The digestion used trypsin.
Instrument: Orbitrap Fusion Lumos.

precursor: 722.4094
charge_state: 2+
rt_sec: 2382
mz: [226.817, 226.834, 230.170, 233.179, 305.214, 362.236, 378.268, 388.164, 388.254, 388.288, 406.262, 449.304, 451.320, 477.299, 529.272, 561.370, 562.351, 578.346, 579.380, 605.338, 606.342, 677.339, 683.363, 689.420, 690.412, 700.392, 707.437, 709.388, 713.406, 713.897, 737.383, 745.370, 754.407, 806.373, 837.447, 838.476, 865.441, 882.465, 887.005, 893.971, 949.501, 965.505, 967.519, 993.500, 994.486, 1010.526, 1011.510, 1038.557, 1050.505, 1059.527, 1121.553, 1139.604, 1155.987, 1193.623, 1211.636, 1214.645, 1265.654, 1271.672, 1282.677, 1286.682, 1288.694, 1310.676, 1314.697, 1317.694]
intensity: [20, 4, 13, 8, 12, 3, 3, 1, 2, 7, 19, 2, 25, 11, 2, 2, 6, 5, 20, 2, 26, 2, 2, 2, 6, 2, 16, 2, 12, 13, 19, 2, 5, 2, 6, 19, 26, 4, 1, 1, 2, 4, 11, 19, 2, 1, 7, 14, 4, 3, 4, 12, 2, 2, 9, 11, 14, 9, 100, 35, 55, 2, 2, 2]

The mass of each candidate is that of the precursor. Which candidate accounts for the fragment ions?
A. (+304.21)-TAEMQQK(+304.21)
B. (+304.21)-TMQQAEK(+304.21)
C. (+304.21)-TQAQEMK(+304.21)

Best fit: A

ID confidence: secure
Assigned peaks: 606.342 (b3); 865.441 (b5); 451.320 (y1); 579.380 (y2); 838.476 (y4); 406.262 (b1); 737.383 (b4); 993.500 (b6); 707.437 (y3); 1038.557 (y6); 713.897 (precursor-NH3 2+); 713.406 (precursor-H2O 2+); 305.214 (cleaved tag); 477.299 (b2); 967.519 (y5); 562.351 (y2-NH3); 690.412 (y3-NH3); 837.447 (a5); 578.346 (a3); 965.505 (a6); 378.268 (a1); 709.388 (a4); 561.370 (y2-H2O); 449.304 (a2); 388.164 (internal MQQ)